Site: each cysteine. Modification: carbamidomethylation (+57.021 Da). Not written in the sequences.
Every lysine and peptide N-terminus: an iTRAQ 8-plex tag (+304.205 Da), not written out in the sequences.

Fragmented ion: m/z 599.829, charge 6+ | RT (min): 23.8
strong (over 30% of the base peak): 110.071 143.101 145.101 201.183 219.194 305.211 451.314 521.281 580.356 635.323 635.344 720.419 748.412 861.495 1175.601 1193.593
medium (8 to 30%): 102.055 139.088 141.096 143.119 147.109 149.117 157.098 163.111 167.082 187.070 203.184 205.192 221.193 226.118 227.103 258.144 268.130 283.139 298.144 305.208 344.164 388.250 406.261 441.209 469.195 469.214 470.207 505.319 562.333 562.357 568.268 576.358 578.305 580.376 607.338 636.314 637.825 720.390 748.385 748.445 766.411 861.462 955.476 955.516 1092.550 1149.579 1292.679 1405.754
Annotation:
b4 635.323
b5 748.412
y1 451.314
b6 861.495
whole tag 305.211
y2 580.356
b2 521.281
a5 720.419
y4 766.411
int PQGGEV 568.268
b1 406.261
b3 578.305
y2-18 562.357
int PQGGE 469.195
int PQG 283.139
a4 607.338
imm E 102.055
Peptide: TDGGILLPSTAQTKPQGGEVVAVGEEK (prob. 0.90)
Molecular formula: C136[13C]21H265N40[15N]3O51
Theoretical neutral mass: 3593.0080 Da
Bonds covered: 9 of 26
Neutral mass: 3592.930 Da
Order taken from the database: L7-V23, G24-E25

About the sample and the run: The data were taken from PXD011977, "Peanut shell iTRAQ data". Sample origin: Arachis hypogaea. Proteins were cut into peptides with trypsin. Data were collected on TripleTOF 5600.